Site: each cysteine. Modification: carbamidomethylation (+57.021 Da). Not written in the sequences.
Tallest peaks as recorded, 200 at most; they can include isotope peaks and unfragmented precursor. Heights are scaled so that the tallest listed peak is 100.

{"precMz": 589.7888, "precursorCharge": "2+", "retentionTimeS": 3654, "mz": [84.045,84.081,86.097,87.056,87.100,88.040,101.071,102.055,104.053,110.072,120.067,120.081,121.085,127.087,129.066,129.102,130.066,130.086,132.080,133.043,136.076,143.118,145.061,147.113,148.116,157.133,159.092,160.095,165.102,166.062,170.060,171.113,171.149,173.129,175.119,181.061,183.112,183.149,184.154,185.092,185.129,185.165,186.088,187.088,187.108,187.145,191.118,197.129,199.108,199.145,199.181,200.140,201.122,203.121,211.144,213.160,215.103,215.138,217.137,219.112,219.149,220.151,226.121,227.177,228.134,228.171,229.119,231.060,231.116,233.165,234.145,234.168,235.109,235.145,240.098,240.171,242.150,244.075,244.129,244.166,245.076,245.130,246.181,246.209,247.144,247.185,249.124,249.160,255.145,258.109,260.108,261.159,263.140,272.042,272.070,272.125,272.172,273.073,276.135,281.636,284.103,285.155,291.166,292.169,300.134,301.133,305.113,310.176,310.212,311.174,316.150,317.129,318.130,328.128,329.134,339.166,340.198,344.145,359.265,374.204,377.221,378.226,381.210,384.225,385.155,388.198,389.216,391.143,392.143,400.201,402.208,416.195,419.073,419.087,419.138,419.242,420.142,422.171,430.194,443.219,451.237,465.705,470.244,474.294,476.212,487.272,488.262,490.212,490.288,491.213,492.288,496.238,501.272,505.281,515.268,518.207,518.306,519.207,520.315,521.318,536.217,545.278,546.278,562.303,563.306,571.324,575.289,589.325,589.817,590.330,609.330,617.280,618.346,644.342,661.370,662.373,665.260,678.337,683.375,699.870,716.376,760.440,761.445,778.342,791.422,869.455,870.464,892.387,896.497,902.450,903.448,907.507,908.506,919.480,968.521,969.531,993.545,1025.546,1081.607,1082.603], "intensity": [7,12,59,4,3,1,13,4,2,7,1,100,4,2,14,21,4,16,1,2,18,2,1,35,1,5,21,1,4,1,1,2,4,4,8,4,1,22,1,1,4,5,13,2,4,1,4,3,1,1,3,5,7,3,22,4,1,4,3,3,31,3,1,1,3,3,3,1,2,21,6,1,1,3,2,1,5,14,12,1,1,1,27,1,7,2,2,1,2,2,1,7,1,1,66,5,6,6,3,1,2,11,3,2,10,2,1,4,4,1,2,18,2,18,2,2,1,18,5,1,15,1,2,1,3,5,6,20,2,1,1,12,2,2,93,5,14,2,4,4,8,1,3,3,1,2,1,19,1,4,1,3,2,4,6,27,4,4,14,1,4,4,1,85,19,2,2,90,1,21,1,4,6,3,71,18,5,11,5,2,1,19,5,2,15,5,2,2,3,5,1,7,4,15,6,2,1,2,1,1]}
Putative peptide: (-17.03)-QCFVVGQMVK
Confidence: near certain
Formula: C52H83N13O14S2 | Theoretical neutral mass: 1177.5624 Da | Mass error: +0.6 ppm | Intensity explained: 54% | Cleavages seen: 8 of 9 | Protein match: Uncharacterized protein (PSYICH_LOCUS10826, A0A9P0CZT8) | Species: Psylliodes chrysocephalus | Measured neutral mass: 1177.563 Da
Annotated peaks:
120.081 F immonium
419.138 b3
562.303 y5
661.370 y6
272.070 b2
147.113 y1
219.149 int(FV-CO)
518.207 b4
246.181 y2
129.102 y1-H2O
391.143 a3
490.212 a4
563.306 y5 M+1
760.440 y7
317.129 int(GQM)
662.373 y6 M+1
130.086 y1-NH3
377.221 y3
420.142 b3 M+1
244.075 a2
186.088 int(GQ)
101.071 Q immonium
416.195 int(VGQM)
84.081 K-NH3 immonium
285.155 int(VGQ)
84.045 a1
247.144 int(FV)
907.507 y8
273.073 b2 M+1
761.445 y7 M+1
121.085 F immonium M+1
491.213 a4 M+1
519.207 b4 M+1
908.506 y8 M+1
545.278 y5-NH3
505.281 y4
617.280 b5
171.149 int(VV-CO)
644.342 y6-NH3
220.151 int(FV-CO) M+1
203.121 int(MV-CO)
228.171 y2-H2O
231.116 int(MV)
487.272 y4-H2O
104.053 M immonium
133.043 C(cam) immonium
318.130 int(GQM) M+1
392.143 a3 M+1
247.185 y2 M+1
378.226 y3 M+1
260.108 int(QM)
384.225 int(VVGQ)
245.076 a2 M+1
199.145 int(VV)
148.116 y1 M+1
546.278 y5-NH3 M+1

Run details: Biological source: Psylliodes chrysocephalus. The sample: material: whole body, adult females (pool of 4). Digestion was done with trypsin. These are HCD spectra acquired on Q Exactive.